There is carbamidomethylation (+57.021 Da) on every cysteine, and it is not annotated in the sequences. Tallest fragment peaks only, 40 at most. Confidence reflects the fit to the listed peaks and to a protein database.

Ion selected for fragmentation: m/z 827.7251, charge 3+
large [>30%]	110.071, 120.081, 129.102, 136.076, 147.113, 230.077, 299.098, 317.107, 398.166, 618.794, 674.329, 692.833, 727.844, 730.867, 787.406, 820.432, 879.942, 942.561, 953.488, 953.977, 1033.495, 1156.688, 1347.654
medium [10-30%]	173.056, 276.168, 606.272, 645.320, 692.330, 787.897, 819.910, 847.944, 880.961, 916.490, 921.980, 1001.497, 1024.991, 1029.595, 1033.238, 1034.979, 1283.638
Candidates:
#1 DGGSVCFGQLLGM(ox)CDHVSLTLAK [90%]
Molecular formula: C104H169N29O35S3 | Calculated monoisotopic mass: 2480.1498 Da | Error: +1.5 ppm | Bond coverage: 10 of 22 | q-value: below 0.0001 | Observed mass: 2480.153 Da
Identified fragments:
m/z 110.07: H immonium
m/z 120.08: F immonium
m/z 129.10: y1-H2O
m/z 147.11: y1
m/z 173.06: b2
m/z 230.08: b3
m/z 299.10: b4-H2O
m/z 317.11: b4
m/z 398.17: b5-H2O
m/z 674.33: y12^2+
m/z 730.87: y13^2+
m/z 787.41: y14^2+
m/z 847.94: y16-CH4SO^2+
m/z 879.94: y16^2+
m/z 953.49: y17^2+
m/z 1001.50: y18-CH4SO^2+
m/z 1024.99: y18-NH3^2+
m/z 1033.50: y18^2+
m/z 1283.64: y12-CH4SO
m/z 1347.65: y12

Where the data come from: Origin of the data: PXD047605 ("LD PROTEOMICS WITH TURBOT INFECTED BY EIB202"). The sample analysed here came from Scophthalmus maximus. The sample: material: liver lipid droplets; time: 48 hours post-injection; treatment: PBS injection (control). Digestion protease: trypsin. How were the spectra acquired? On Q Exactive HF, using HCD.